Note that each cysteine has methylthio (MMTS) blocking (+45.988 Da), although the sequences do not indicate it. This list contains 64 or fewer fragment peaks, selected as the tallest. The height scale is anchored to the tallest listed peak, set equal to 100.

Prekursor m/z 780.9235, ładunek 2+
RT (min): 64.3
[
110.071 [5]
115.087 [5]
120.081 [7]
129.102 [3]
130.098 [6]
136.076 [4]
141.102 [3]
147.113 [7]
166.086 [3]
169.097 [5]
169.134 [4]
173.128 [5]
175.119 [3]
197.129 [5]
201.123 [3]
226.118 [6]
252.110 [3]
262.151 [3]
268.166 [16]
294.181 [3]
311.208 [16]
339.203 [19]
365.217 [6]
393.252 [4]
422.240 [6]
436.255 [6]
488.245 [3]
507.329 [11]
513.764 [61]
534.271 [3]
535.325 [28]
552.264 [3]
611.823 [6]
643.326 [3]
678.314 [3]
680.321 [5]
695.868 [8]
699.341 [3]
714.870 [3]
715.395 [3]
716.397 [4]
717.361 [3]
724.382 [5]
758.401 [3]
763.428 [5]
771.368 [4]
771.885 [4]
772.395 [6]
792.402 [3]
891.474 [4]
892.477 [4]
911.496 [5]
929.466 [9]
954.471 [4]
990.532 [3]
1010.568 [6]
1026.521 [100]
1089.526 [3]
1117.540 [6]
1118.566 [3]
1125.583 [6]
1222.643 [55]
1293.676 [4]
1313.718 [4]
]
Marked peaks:
* 175.12 = y1
* 262.15 = y2
* 488.25 = y4
* 929.47 = y9
* 1026.52 = y10
* 513.76 = y10^2
* 1125.58 = y11
* 1222.64 = y12
* 611.82 = y12^2
* 1293.68 = y13
* 695.87 = y14^2
* 724.38 = y15^2
* 268.17 = b3
* 339.20 = b4
* 436.26 = b5
* 535.33 = b6
* 311.21 = a4
* 507.33 = a6
* 141.10 = internal PA-28
* 169.10 = internal PA
* 169.13 = internal PV-28
* 173.13 = internal SL-28
* 197.13 = internal PV
* 201.12 = internal SL
* 226.12 = internal GPA
* 294.18 = internal PVP
* 365.22 = internal PAPV
Candidate sequences:
1. LGPAPVPPGSLSPESR: 0.99
Elemental formula: C69H113N19O22
Monoisotopic mass: 1559.8308 Da
Matched intensity: 72%
Backbone bonds with an ion: 10 of 15
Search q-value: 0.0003
Protein: ADP-dependent glucokinase (Adpgk, G3V784)
Protein positions: 41-56
Protein's organism: Rattus norvegicus
Neutral mass: 1559.832 Da
Order not shown by the fragments: P8-S12, P13-E14

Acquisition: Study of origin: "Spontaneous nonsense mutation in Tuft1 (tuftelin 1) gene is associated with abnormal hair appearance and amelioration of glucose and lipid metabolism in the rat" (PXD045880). The sample was obtained from Rattus norvegicus. Experimental condition: strain: BXH6 recombinant inbred; material: liver; genotype: wild type. Digestion was done with trypsin. Instrument = Orbitrap Exploris 480; fragmentation = HCD.